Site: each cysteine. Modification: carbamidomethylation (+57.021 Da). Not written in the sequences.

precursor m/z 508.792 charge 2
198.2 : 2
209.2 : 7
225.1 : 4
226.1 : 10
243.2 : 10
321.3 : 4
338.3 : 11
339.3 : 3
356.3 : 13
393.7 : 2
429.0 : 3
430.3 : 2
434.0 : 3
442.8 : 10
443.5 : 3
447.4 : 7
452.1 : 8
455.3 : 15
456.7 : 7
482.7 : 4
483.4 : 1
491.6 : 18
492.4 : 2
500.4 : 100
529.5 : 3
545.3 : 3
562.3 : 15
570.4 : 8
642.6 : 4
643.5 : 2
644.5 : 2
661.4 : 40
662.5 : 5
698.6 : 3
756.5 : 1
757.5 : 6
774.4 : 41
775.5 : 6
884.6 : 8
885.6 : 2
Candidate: NKLVDKSVN 0.99
PTMs: none
Calculated monoisotopic mass: 1015.5662 Da
Bonds covered: 6 of 8
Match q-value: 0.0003
Source protein: Ketol-acid reductoisomerase (NADP(+)) (ilvC, B5ZVQ5)
Location: 331-339
Measured neutral mass: 1015.569 Da
Order not shown by the fragments: S7-N9
Annotation:
- 225.1: b2-H2O
- 226.1: b2-NH3
- 243.2: b2
- 338.3: b3-H2O
- 356.3: b3
- 430.3: y4-NH3
- 442.8: b8^2+ or y8-H2O^2+
- 447.4: y4
- 452.1: y8^2+
- 455.3: b4
- 545.3: y5-NH3
- 562.3: y5
- 570.4: b5
- 661.4: y6
- 662.5: y6 isotope
- 698.6: b6
- 756.5: y7-H2O
- 774.4: y7
- 775.5: y7 isotope

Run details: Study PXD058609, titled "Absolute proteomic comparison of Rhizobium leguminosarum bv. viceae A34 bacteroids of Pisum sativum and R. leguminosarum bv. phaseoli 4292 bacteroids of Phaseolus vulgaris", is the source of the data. Bacteroids purified from nodules, proteins acetone-precipitated, reduced, alkylated, digested with trypsin/Lys-C, spiked with Hi3 Phos B standard; nanoACQUITY UPLC 100 min gradient, LTQ-Orbitrap. Sample conditions: material: root nodule bacteroids. Protease: trypsin. Instrument and fragmentation method: LTQ Orbitrap, CID. Fragment masses are of low resolution, good to about 0.5 m/z.